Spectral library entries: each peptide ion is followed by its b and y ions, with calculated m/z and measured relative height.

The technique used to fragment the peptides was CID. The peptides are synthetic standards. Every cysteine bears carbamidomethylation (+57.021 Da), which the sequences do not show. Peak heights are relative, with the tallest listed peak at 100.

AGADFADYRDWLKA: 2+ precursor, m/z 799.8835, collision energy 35
1381.617 | 100 "b12"
642.822 | 71 "y10²⁺"
755.360 | 67 "b13²⁺"
951.505 | 63 "y7"
1082.454 | 53 "b10"
764.365 | 40 "y13²⁺"
648.262 | 26 "b7"
1268.533 | 24 "b11"
517.313 | 21 "y4"
700.336 | 21 "y11²⁺"
1066.532 | 21 "y8"
1137.569 | 16 "y9"
788.441 | 12 "y6"
691.312 | 12 "b12²⁺"
634.770 | 12 "b11²⁺"
735.854 | 11 "y12²⁺"
967.427 | 11 "b9"
533.235 | 7 "b6"
484.217 | 7 "b9²⁺"
315.130 | 7 "b4"
569.288 | 7 "y9²⁺"
1284.637 | 6 "y10"
462.198 | 5 "b5"
632.340 | 5 "y5"
331.234 | 3 "y3"
476.256 | 2 "y7²⁺"
811.326 | 2 "b8"
1399.664 | 2 "y11"

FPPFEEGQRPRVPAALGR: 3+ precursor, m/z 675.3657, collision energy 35
890.484 | 100 "y16²⁺"
925.489 | 29 "b17²⁺"
841.958 | 28 "y15²⁺"
584.352 | 21 "y6"
618.292 | 20 "b5"
703.902 | 18 "y13²⁺"
747.335 | 16 "b6"
468.791 | 12 "y9²⁺"
610.870 | 11 "y11²⁺"
768.424 | 10 "y14²⁺"
896.978 | 10 "b16²⁺"
769.399 | 10 "b13²⁺"
804.356 | 9 "b7"
804.918 | 9 "b14²⁺"
932.415 | 9 "b8"
489.250 | 9 "b4"
683.420 | 8 "y7"
342.181 | 7 "b3"
342.214 | 7 "y7²⁺"
840.436 | 6 "b15²⁺"
416.262 | 6 "y4"
839.521 | 6 "y8"
487.299 | 6 "y5"
245.128 | 6 "b2"
936.574 | 6 "y9"
593.288 | 6 "b10²⁺"
939.011 | 5 "y17²⁺"
244.153 | 4 "y5²⁺"
1220.733 | 3 "y11"
420.264 | 3 "y8²⁺"
345.224 | 2 "y3"
1088.516 | 2 "b9"
232.140 | 2 "y2"
671.339 | 1 "b11²⁺"
1092.675 | 1 "y10"
1608.828 | 1 "b14"
1537.791 | 1 "b13"

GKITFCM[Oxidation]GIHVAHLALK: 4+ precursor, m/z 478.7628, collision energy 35
576.309 | 100 "y15³⁺"
683.360 | 56 "y12²⁺"
756.894 | 49 "y13²⁺"
538.615 | 46 "y14³⁺"
603.345 | 43 "y11²⁺"
504.932 | 42 "y13³⁺"
529.827 | 35 "y10²⁺"
455.909 | 30 "y12³⁺"
456.209 | 30 "b8²⁺"
807.418 | 20 "y14²⁺"
444.774 | 19 "y8²⁺"
734.863 | 17 "b13²⁺"
186.124 | 15 "b2"
551.618 | 14 "b15³⁺"
547.324 | 11 "b5"
299.208 | 10 "b3"
581.281 | 10 "b10²⁺"
581.377 | 10 "y5"
444.318 | 9 "y4"
444.558 | 9 "b12³⁺"
652.414 | 9 "y6"
490.244 | 9 "b13³⁺"
400.255 | 8 "b4"
402.566 | 8 "y11³⁺"
666.334 | 8 "b12²⁺"
331.234 | 7 "y3"
589.313 | 7 "b16³⁺"
527.939 | 7 "b14³⁺"
260.197 | 6 "y2"
630.815 | 4 "b11²⁺"
376.245 | 4 "y7²⁺"
501.316 | 4 "y9²⁺"
354.181 | 3 "b6²⁺"
751.482 | 3 "y7"
291.192 | 3 "y5²⁺"
707.354 | 3 "b6"
512.751 | 3 "b9²⁺"
251.166 | 3 "y7³⁺"
222.663 | 3 "y4²⁺"
353.554 | 2 "y10³⁺"
826.924 | 2 "b15²⁺"
791.405 | 2 "b14²⁺"
427.699 | 2 "b7²⁺"
147.113 | 2 "y1"
420.879 | 2 "b11³⁺"
274.166 | 2 "b5²⁺"
888.541 | 1 "y8"
166.121 | 1 "y3²⁺"
911.411 | 1 "b8"
334.547 | 1 "y9³⁺"
854.390 | 1 "b7"
218.143 | 1 "y6³⁺"
1058.647 | 1 "y10"
1024.495 | 1 "b9"
1161.554 | 1 "b10"
150.108 | 1 "b3²⁺"
1001.625 | 1 "y9"
863.960 | 1 "y15²⁺"
883.466 | 1 "b16²⁺"
1331.660 | 1 "b12"
1260.623 | 1 "b11"

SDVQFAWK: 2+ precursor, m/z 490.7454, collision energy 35
679.356 | 100 "y5"
778.425 | 96 "y6"
551.298 | 71 "y4"
389.716 | 52 "y6²⁺"
333.192 | 47 "y2"
302.135 | 33 "b3"
834.378 | 31 "b7"
203.066 | 31 "b2"
404.229 | 27 "y3"
648.299 | 26 "b6"
430.193 | 18 "b4"
577.262 | 15 "b5"
147.113 | 7 "y1"
447.229 | 6 "y7²⁺"
276.152 | 3 "y4²⁺"
893.452 | 3 "y7"
340.182 | 1 "y5²⁺"

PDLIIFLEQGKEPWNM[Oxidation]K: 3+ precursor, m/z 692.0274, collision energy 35
874.956 | 100 "y14²⁺"
326.171 | 40 "b3"
439.255 | 26 "b4"
552.339 | 18 "b5"
213.087 | 16 "b2"
631.795 | 15 "y10²⁺"
820.366 | 13 "y6"
567.274 | 7 "y9²⁺"
699.408 | 7 "b6"
812.492 | 7 "b7"
941.534 | 6 "b8"
503.245 | 5 "y8²⁺"
1005.482 | 5 "y8"
833.946 | 4 "b14²⁺"
408.191 | 4 "y3"
346.165 | 3 "y5²⁺"
1133.541 | 2 "y9"
1069.593 | 2 "b9"
948.461 | 2 "y7"
474.734 | 2 "y7²⁺"
1254.709 | 2 "b11"
1262.583 | 2 "y10"
1383.752 | 2 "b12"
594.270 | 2 "y4"
294.148 | 1 "y2"
410.687 | 1 "y6²⁺"
1126.614 | 1 "b10"
740.906 | 1 "b13²⁺"
1522.736 | 1 "y12"
1375.667 | 1 "y11"
692.380 | 1 "b12²⁺"
691.323 | 1 "y5"

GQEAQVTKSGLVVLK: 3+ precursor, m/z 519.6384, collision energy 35
686.414 | 100 "y13²⁺"
621.893 | 15 "y12²⁺"
715.471 | 7 "y7"
186.087 | 7 "b2"
586.374 | 6 "y11²⁺"
472.811 | 4 "y9²⁺"
628.439 | 3 "y6"
422.287 | 3 "y8²⁺"
315.130 | 2 "b3"
458.334 | 2 "y4"
613.294 | 2 "b6"
514.226 | 2 "b5"
493.749 | 2 "b10²⁺"
571.418 | 2 "y5"
714.342 | 2 "b7"
465.238 | 2 "b9²⁺"
550.291 | 1 "b11²⁺"
649.359 | 1 "b13²⁺"
386.167 | 1 "b4"
599.825 | 1 "b12²⁺"
359.265 | 1 "y3"
421.722 | 1 "b8²⁺"
522.345 | 1 "y10²⁺"
260.197 | 1 "y2"
358.239 | 1 "y7²⁺"
843.566 | 1 "y8"
750.443 | 1 "y14²⁺"
842.437 | 1 "b8"
314.723 | 1 "y6²⁺"
286.213 | 1 "y5²⁺"
229.670 | 1 "y4²⁺"
986.490 | 1 "b10"
944.614 | 1 "y9"
929.469 | 1 "b9"
147.113 | 1 "y1"
180.136 | 1 "y3²⁺"
1043.682 | 1 "y10"
1099.574 | 1 "b11"

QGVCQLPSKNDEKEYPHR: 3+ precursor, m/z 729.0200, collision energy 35
750.365 | 100 "y12²⁺"
701.337 | 34 "y5"
479.741 | 31 "y7²⁺"
572.294 | 27 "y4"
409.231 | 26 "y3"
806.908 | 25 "y13²⁺"
807.383 | 25 "b14²⁺"
950.952 | 20 "y15²⁺"
998.509 | 16 "b9"
573.245 | 13 "b5"
415.219 | 10 "y6²⁺"
958.474 | 10 "y7"
829.432 | 9 "y6"
870.937 | 8 "y14²⁺"
445.186 | 7 "b4"
742.862 | 6 "b13²⁺"
537.254 | 6 "y8²⁺"
658.323 | 6 "y10²⁺"
1000.486 | 5 "y16²⁺"
686.329 | 5 "b6"
1005.971 | 5 "b17²⁺"
285.156 | 4 "b3"
594.276 | 4 "y9²⁺"
1227.579 | 3 "b11"
1073.501 | 3 "y8"
614.293 | 3 "b11²⁺"
1187.544 | 3 "y9"
351.172 | 2 "y5²⁺"
312.178 | 2 "y2"
678.814 | 1 "b12²⁺"
783.382 | 1 "b7"
888.915 | 1 "b15²⁺"
286.651 | 1 "y4²⁺"
1356.621 | 1 "b12"
937.441 | 1 "b16²⁺"
1112.552 | 1 "b10"
1315.639 | 1 "y10"
1499.724 | 1 "y12"
1402.671 | 1 "y11"
205.119 | 1 "y3²⁺"